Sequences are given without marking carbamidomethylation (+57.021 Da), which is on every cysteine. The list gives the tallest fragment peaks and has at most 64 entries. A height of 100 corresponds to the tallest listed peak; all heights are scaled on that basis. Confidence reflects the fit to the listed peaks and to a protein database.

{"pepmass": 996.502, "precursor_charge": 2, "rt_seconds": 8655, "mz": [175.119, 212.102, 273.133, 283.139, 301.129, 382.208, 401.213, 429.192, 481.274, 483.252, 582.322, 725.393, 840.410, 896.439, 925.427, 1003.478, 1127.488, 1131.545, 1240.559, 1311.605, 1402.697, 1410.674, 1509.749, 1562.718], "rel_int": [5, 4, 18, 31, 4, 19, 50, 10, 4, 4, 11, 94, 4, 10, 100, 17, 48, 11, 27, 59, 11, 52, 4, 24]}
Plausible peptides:
1. LSPNAVVAISDPSWENHR: 0.45
2. ISPNAVVAISDPSWENHR: 0.45
Precursor neutral mass: 1990.989 Da
Annotation (first sequence): 925.427 -> y7 | 1311.605 -> y11 | 1410.674 -> y12 | 1127.488 -> y9 | 283.139 -> int. PNA | 1240.559 -> y10 | 382.208 -> int. PNAV | 582.322 -> b6 | 896.439 -> y16++ | 175.119 -> y1 | 212.102 -> int. PN | 481.274 -> int. PNAVV | 1509.749 -> y13 | 483.252 -> b5

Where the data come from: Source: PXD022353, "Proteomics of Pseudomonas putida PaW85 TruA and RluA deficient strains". The sample comes from Pseudomonas putida KT2440. Sample details: strain: PaW85 (KT2440 isogenic); material: whole cells; genotype: wild type; medium: M9 glucose + casamino acids; time: mid-log phase. The digesting enzyme was trypsin. Instrument for these spectra: LTQ Orbitrap XL.